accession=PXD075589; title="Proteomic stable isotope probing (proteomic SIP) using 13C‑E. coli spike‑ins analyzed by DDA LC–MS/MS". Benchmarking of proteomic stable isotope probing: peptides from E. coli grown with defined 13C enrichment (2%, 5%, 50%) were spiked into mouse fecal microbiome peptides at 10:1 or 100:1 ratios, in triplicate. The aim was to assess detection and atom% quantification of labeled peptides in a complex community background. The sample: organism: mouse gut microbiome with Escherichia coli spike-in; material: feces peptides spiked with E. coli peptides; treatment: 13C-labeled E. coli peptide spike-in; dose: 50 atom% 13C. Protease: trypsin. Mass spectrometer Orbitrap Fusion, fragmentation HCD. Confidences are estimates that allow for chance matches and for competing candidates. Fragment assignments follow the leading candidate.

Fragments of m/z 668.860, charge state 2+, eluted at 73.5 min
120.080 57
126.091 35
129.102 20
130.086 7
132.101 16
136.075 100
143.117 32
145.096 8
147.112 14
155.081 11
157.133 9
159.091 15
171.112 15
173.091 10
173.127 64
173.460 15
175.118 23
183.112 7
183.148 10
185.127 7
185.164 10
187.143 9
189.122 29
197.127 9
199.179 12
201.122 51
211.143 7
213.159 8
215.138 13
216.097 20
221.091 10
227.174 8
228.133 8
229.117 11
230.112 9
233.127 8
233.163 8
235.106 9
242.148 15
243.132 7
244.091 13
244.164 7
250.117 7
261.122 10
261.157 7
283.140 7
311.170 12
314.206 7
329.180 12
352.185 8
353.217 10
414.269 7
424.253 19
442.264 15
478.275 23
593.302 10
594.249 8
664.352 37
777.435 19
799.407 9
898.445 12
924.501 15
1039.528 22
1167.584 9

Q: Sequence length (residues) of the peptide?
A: Number of residues: 13.

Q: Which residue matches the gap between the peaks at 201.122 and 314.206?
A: Difference 113.084, in line with leucine or isoleucine (L/I) (residue mass 113.084).

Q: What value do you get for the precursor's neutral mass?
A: The value is 1335.705 Da, the product of (m/z − 1.00728) and 2.

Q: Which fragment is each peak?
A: 132.10 y1, 136.08 Imm-Y, 171.11 y2-H2O, 173.13 a2, 183.11 b2-H2O, 189.12 y2, 201.12 b2, 242.15 internal IGA, 311.17 internal ITN-H2O, 314.21 b3, 329.18 internal ITN, 352.19 y3, 353.22 b4-H2O, 414.27 a5, 424.25 b5-H2O, 442.26 b5

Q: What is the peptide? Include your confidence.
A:
1) SIIGAITNTNYGI	almost certain, 99%

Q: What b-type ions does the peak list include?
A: b2, b3 and b5.

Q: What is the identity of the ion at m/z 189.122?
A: What appears at m/z 189.122 is y2, namely the last 2 residues (GI), charge 1+.